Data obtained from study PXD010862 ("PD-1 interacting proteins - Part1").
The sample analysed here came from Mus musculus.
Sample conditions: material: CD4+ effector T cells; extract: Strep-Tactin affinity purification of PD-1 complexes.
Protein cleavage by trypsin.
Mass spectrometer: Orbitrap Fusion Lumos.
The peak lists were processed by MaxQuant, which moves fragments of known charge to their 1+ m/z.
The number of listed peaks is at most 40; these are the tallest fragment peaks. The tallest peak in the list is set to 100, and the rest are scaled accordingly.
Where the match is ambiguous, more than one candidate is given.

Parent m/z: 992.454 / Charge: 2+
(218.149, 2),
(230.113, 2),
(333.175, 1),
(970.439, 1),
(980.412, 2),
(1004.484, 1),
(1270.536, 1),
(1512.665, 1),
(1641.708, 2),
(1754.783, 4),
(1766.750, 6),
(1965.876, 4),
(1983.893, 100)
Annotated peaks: {"y2": 218.149, "b2": 230.113, "y3": 333.175, "b8": 980.412, "y9": 1004.484, "y11": 1270.536, "y13": 1512.665, "y14": 1641.708, "y15": 1754.783, "b15": 1766.750, "prec": 1983.893}
Ranked matches: {"TQLEELEDELQATEDAK + a sodium ion in place of a proton (+21.982 Da) (site open)": "weak"}